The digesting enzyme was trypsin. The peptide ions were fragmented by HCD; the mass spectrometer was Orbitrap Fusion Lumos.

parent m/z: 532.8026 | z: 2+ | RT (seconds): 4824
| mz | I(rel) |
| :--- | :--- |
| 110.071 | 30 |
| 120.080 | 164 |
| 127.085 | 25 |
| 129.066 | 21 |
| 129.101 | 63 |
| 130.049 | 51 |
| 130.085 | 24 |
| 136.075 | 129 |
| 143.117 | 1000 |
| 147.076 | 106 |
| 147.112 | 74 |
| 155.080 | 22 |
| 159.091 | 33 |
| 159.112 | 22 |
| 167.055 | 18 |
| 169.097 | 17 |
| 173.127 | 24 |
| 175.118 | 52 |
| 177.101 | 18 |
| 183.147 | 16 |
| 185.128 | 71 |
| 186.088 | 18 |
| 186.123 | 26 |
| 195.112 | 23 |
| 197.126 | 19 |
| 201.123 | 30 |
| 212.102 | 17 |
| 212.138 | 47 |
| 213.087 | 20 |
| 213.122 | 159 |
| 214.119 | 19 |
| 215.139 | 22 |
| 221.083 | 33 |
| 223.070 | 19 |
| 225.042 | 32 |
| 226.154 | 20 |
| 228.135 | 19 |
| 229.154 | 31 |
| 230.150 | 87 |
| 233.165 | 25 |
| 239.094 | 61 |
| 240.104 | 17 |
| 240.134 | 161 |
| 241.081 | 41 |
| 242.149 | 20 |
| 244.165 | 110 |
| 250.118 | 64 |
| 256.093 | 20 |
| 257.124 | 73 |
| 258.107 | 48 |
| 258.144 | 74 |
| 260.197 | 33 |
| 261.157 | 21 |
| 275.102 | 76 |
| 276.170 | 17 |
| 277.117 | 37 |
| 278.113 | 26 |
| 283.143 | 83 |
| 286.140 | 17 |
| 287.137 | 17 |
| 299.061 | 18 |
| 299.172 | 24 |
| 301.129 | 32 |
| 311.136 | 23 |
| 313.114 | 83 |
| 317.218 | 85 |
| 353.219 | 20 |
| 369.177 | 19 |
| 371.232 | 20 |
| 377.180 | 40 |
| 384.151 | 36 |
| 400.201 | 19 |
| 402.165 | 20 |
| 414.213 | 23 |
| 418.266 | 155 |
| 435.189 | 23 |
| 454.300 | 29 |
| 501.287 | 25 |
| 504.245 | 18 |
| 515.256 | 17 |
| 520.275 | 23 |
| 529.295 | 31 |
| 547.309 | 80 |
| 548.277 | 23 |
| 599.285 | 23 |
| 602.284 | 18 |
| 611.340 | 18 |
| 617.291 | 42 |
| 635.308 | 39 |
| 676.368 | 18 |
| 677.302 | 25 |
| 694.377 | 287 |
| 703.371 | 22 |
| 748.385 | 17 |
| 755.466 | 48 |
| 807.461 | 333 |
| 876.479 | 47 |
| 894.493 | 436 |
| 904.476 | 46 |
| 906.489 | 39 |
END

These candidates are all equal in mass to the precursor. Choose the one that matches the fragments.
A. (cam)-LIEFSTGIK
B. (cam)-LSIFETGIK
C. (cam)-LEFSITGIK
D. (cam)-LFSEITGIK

The answer is (cam)-LSIFETGIK, option B. Matched fragment ions of the b and y series: 6 for A, 11 for B, 6 for C and 6 for D.

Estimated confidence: fairly high
Peak identities:
imm. F: 120.08
y1-18: 129.10
y1-17: 130.09
a1: 143.12
y1: 147.11
y4-17(2+): 201.12
a2: 230.15
IF-28 internal: 233.17
b2-18: 240.13
b2: 258.14
y2: 260.20
IF internal: 261.16
FE internal: 277.12
y3: 317.22
b3-18: 353.22
b3: 371.23
y4: 418.27
FETG internal: 435.19
y5-18: 529.30
y5: 547.31
y6-18: 676.37
y6: 694.38
b6: 748.39
y7: 807.46
y8-18: 876.48
y8: 894.49